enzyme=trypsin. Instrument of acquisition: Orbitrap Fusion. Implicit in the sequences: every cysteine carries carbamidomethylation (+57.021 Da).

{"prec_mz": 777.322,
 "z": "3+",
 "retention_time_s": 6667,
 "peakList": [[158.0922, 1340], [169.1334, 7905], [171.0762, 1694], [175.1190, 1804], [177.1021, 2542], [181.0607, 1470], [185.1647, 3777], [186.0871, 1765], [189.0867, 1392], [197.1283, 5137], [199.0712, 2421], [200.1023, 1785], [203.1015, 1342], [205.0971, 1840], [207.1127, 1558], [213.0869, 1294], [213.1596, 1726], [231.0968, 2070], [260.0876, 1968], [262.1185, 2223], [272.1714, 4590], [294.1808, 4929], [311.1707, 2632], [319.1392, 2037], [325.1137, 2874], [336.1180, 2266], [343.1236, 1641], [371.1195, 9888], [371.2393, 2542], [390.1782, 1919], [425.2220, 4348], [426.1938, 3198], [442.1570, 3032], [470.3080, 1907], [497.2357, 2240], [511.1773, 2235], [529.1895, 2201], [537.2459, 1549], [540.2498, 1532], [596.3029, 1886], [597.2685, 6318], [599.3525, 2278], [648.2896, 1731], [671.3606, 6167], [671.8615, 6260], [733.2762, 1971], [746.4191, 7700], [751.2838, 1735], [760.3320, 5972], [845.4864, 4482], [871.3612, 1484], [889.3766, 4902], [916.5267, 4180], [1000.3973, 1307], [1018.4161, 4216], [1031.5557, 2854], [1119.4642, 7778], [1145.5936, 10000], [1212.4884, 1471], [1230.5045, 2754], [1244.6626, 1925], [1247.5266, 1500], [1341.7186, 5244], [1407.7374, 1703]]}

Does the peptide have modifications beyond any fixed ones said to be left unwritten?
No, there is none to report.

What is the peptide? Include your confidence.
ESGDASFGFNAQTEEYGDMFK (0.99)

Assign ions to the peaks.
189.0867 [a2], 199.0712 [b2-H2O], 260.0876 [int. SGD], 294.1808 [y2], 319.1392 [int. GFN], 336.1180 [int. YGD], 371.1195 [b4-H2O], 390.1782 [int. GFNA], 425.2220 [y3], 442.1570 [b5-H2O], 529.1895 [b6-H2O], 540.2498 [y4], 597.2685 [y5], 733.2762 [b8-H2O], 751.2838 [b8], 760.3320 [y6], 871.3612 [y7-H2O], 889.3766 [y7], 1000.3973 [y8-H2O], 1018.4161 [y8], 1119.4642 [y9], 1230.5045 [y10-NH3], 1247.5266 [y10]
Likely also present: VLPVNDAVFEVVPR (2+), giving 175.1190 [y1], 213.1596 [b2], 272.1714 [y2], 371.2393 [y3], 470.3080 [y4], 599.3525 [y5], 746.4191 [y6], 845.4864 [y7], 916.5267 [y8], 1031.5557 [y9], 1145.5936 [y10], 1244.6626 [y11], 1341.7186 [y12]